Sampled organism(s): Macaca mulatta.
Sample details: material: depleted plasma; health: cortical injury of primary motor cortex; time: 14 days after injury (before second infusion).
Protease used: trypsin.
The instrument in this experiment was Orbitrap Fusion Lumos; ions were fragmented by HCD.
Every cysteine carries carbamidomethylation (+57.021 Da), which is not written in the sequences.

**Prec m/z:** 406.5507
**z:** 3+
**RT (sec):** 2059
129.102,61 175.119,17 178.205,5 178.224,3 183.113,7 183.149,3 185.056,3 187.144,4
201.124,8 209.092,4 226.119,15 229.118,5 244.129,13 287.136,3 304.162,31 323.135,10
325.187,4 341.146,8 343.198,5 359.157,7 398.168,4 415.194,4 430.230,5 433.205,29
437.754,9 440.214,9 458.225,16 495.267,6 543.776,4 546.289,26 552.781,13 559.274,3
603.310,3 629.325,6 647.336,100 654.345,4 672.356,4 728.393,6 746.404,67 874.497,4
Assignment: LDDKVTLEER
How sure: 99%
Next best: none
Modifications: none
Formula: C51H88N14O20
Backbone bonds with an ion: 9 of 9
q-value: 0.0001
Neutral mass: 1216.630 Da
Residues whose order the peaks leave open: none
Explained peaks:
647.336 y5
746.404 y6
304.162 y2
433.205 y3
546.289 y4
175.119 y1
458.225 internal-DDKV
552.781 y9(2+)
244.129 internal-DK
437.754 y7(2+)
201.124 a2
359.157 internal-DDK
495.267 y8(2+)
629.325 y5-18
728.393 y6-18
343.198 internal-DKV
229.118 b2
672.356 b6
415.194 y3-18
543.776 y9-18(2+)
874.497 y7
654.345 b6-18
287.136 y2-17